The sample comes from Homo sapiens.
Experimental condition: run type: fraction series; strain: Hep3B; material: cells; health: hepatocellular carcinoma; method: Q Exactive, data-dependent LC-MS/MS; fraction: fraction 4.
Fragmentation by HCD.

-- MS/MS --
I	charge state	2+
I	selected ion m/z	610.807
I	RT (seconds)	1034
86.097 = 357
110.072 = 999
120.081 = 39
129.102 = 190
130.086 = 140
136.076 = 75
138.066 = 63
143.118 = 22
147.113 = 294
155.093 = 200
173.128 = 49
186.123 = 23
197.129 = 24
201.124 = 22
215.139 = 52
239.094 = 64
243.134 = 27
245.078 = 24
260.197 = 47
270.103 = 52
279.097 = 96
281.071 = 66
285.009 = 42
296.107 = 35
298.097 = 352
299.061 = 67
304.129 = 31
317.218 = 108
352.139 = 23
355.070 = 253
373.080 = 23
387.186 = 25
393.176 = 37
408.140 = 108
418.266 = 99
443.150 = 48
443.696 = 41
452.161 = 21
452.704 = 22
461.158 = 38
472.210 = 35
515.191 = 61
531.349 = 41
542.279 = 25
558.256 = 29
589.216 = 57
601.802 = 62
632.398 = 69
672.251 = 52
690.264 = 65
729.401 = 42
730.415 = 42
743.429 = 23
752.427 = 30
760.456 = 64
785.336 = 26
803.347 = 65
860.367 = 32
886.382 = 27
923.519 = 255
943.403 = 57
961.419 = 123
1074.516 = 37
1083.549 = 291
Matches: {"HC[Carbamidomethyl]YQTLTGIK": "99%"}
Molecular formula: C53H85N15O16S
Cleavages seen: 9 of 9
Stretches of unproven order: none
Assigned peaks: y1 +K at 147.113, y2 +I at 260.197, y3 +G at 317.218, y4 +T at 418.266, y5 +L at 531.349, y6 +T at 632.398, y7 +Q at 760.456, y8 +Y at 923.519, y9 +C[Carbamidomethyl] at 1083.549, y9 2+ at 542.279, b2 +HC[Carbamidomethyl] at 298.097, b3 +Y at 461.158, b4 +Q at 589.216, b5 +T at 690.264, b6 +L at 803.347, b7 2+ +T at 452.704, b8 +G at 961.419, y1-H2O at 129.102, y1-NH3 at 130.086, y7-NH3 at 743.429, b3-H2O at 443.150, b5-H2O at 672.251, b6-H2O at 785.336, b6-H2O 2+ at 393.176, b7-H2O at 886.382, b7-H2O 2+ at 443.696, b8-H2O at 943.403, b8-H2O 2+ at 472.210, a2 at 270.103, p-H2O 2+ at 601.802, int. TL-H2O at 197.129, int. TL at 215.139, int. C[Carbamidomethyl]YQ at 452.161, L/I immonium at 86.097, H immonium at 110.072, Y immonium at 136.076